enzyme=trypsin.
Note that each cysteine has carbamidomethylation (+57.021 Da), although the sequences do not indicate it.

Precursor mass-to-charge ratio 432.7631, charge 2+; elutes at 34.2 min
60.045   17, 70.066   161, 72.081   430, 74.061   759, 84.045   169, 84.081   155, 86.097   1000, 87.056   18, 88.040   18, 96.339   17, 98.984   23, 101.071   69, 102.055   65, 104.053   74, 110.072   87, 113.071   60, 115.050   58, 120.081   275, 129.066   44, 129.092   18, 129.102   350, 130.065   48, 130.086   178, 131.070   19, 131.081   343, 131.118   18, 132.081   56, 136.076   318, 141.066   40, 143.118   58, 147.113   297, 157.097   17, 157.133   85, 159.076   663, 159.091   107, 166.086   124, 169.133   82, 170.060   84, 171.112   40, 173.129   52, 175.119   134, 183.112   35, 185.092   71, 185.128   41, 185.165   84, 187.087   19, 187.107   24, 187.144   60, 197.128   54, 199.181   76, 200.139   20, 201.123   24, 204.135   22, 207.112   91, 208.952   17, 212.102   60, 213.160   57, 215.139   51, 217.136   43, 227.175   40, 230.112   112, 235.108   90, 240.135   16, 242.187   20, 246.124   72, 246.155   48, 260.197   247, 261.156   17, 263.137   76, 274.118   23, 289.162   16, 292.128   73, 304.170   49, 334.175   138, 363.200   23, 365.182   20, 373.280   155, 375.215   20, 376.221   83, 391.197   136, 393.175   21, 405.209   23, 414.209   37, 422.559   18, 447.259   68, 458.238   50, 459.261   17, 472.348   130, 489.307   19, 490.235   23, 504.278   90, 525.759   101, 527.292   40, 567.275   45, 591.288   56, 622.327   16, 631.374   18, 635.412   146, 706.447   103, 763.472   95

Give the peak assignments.
147.113 y1 +K | 260.197 y2 +L | 373.280 y3 +I | 472.348 y4 +V | 635.412 y5 +Y | 706.447 y6 +A | 763.472 y7 +G | 159.076 b2 +TG | 230.112 b3 +A | 393.175 b4 +Y | 129.102 y1-H2O | 130.086 y1-NH3 | 242.187 y2-H2O | 141.066 b2-H2O | 212.102 b3-H2O | 74.061 a1 | 131.081 a2 | 365.182 a4 | 101.071 internal GA-CO | 129.066 internal GA | 185.165 internal VI-CO | 199.181 internal IL-CO | 207.112 internal AY-CO | 213.160 internal VI | 227.175 internal IL | 235.108 internal AY | 263.137 internal YV | 292.128 internal GAY | 334.175 internal AYV | 376.221 internal YVI | 391.197 internal GAYV | 447.259 internal AYVI | 489.307 internal YVIL | 72.081 Imm-V | 84.081 Imm-K-NH3 | 86.097 Imm-L/I | 136.076 Imm-Y

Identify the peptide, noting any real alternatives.
TGAYVILK - 99%

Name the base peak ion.
What appears at m/z 86.097 is Imm-L/I, namely the immonium ion of leucine or isoleucine.

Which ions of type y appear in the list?
y1, y2, y3, y4, y5, y6 and y7.

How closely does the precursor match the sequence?
Against the calculated m/z of 432.7631, the error is 0.0 ppm.